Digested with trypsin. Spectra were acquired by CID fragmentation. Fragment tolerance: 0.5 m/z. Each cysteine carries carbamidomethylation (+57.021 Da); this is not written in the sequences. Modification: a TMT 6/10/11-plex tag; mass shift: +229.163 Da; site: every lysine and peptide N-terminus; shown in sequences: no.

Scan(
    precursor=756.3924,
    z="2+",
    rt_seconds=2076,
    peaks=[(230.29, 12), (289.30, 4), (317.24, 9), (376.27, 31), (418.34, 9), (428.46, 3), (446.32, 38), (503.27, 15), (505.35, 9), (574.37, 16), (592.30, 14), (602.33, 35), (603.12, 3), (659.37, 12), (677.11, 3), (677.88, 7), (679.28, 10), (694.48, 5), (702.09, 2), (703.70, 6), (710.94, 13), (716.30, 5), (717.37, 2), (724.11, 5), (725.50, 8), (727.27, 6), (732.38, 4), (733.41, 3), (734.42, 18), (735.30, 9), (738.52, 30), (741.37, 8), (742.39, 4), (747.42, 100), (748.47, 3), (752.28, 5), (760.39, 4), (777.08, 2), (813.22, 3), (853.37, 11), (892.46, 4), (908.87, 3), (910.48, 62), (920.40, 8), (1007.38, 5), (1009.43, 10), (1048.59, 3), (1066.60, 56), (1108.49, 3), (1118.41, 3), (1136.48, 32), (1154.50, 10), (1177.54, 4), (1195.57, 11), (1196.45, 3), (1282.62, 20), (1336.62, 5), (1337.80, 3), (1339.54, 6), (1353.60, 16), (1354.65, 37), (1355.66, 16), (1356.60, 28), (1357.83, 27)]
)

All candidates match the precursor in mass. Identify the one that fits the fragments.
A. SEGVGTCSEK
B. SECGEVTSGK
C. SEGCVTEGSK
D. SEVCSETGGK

A (SEGVGTCSEK). Matches among the b and y ions: 18 for A, 6 for B, 9 for C and 6 for D.

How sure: confident, 99%
Peak identities: 747.42 [p-H2O++] | 910.48 [y6] | 1066.60 [y8] | 446.32 [b2] | 602.33 [b4] | 1136.48 [b9] | 376.27 [y1] | 734.42 [y4-H2O] | 574.37 [a4 or y3-H2O] | 503.27 [b3] | 592.30 [y3] | 659.37 [b5] | 853.37 [y5] | 1195.57 [y9] | 1009.43 [y7] | 317.24 [b1] | 505.35 [y2] | 418.34 [a2 or y5-H2O++] | 920.40 [b7] | 752.28 [y4] | 1007.38 [b8] | 289.30 [a1] | 732.38 [a6] | 1177.54 [y9-H2O] | 760.39 [b6] | 1108.49 [a9] | 1196.45 [y9 13C] | 1118.41 [b9-H2O] | 1048.59 [y8-H2O]